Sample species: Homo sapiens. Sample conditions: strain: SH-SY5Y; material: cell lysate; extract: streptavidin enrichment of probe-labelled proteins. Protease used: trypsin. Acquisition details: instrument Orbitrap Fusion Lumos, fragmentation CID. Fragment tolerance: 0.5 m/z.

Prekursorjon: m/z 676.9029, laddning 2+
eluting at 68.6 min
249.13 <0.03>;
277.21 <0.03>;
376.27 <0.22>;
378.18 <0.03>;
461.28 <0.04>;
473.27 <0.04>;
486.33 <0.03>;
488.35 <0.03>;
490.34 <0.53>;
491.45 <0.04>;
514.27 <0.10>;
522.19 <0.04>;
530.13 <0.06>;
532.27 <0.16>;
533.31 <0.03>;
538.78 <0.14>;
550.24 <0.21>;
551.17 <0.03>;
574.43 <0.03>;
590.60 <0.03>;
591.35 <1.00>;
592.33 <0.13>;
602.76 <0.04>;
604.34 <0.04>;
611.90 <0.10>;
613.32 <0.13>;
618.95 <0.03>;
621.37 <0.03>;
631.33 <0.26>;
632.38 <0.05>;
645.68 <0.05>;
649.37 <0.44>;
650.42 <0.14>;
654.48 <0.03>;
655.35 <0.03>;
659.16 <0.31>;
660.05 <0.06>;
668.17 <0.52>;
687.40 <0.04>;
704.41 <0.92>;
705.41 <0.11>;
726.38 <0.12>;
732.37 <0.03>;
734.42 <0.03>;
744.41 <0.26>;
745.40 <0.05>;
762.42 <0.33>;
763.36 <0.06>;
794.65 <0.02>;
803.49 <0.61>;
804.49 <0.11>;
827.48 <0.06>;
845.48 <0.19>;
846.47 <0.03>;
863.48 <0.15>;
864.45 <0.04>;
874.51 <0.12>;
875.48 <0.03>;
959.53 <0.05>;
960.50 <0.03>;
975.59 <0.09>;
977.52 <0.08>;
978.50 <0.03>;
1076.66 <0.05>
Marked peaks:
376.27  y1
490.34  y2
591.35  y3
704.41  y4
803.49  y5
874.51  y6
975.59  y7
488.35  y7++
1076.66  y8
538.78  y8++
277.21  b2
378.18  b3
550.24  b5
649.37  b6
762.42  b7
863.48  b8
977.52  b9
473.27  y2-NH3
687.40  y4-NH3
461.28  b4-H2O
532.27  b5-H2O
631.33  b6-H2O
744.41  b7-H2O
845.48  b8-H2O
959.53  b9-H2O
249.13  a2
621.37  a6
734.42  a7
668.17  parent-H2O++
491.45  y2 M+1
533.31  b5-H2O M+1
551.17  b5 M+1
592.33  y3 M+1
632.38  b6-H2O M+1
650.42  b6 M+1
705.41  y4 M+1
745.40  b7-H2O M+1
763.36  b7 M+1
804.49  y5 M+1
846.47  b8-H2O M+1
864.45  b8 M+1
875.48  y6 M+1
978.50  b9 M+1
Putative IDs:
  YLTTAVITNK[+229.1629] (high, 99%)
Modifications: a TMT 6/10/11-plex tag on K10; Molecular formula: C59[13C]4H106N13[15N]O18; Precursor mass error: -0.1 ppm; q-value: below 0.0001; From protein: Eukaryotic translation initiation factor 3 subunit E (EIF3E, P60228); Measured neutral mass: 1351.791 Da; Order taken from the database: Y1-L2